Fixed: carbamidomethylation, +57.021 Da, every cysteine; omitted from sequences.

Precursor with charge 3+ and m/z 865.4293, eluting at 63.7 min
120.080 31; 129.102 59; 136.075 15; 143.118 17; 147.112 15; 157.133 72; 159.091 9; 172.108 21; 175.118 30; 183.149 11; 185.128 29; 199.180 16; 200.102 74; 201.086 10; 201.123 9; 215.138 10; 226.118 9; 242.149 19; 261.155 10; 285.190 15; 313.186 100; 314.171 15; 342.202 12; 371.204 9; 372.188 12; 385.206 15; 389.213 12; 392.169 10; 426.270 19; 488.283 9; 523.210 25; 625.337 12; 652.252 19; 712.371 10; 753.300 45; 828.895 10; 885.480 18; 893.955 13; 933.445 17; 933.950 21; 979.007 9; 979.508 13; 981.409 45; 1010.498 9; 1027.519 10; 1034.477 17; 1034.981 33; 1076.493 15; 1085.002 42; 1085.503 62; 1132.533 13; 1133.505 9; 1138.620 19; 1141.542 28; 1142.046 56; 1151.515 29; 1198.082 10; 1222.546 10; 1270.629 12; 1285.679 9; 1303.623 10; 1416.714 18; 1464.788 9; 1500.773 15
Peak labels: {"y1": 175.118, "y3": 392.169, "y4": 523.210, "y5": 652.252, "y6": 753.300, "y8": 981.409, "y10": 1151.515, "y11": 1222.546, "y17 2+": 933.445, "y19 2+": 1034.477, "y20 2+": 1085.002, "y21 2+": 1141.542, "y22 2+": 1198.082, "b2": 200.102, "b3": 313.186, "b4": 426.270, "b8": 885.480, "b11": 1138.620, "b12": 1285.679, "b15": 1500.773, "y9-H2O": 1076.493, "y10-H2O": 1133.505, "y21-H2O 2+": 1132.533, "b20-H2O 2+": 1027.519, "a2": 172.108, "a3": 285.190, "internal LT": 215.138, "internal AGL": 242.149, "internal LDL": 342.202, "immonium F": 120.080, "y17 2+ isotope": 933.950, "y19 2+ isotope": 1034.981, "y20 2+ isotope": 1085.503, "y21 2+ isotope": 1142.046}
Putative peptide: (+43.01)-GVILTSDRPGVFSAGLDLTEMCGR
ID confidence: 0.99
Could also be: none close
PTMs: carbamylation on the N-terminus
Molecular formula: C109H180N32O37S2
Precursor mass error: +1.2 ppm
Explained intensity: 66%
From protein: Enoyl-CoA delta isomerase 1, mitochondrial (ECI1, P42126)
Residues: 93-116
Protein's organism: Homo sapiens
Observed mass: 2593.266 Da
Residues whose order the peaks leave open: G1-V2, S6-D7, P9-V11, D17-L18, C22-G23

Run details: Species sampled: Homo sapiens. Proteins were subjected to digestion with trypsin. Precursor fragmentation: HCD.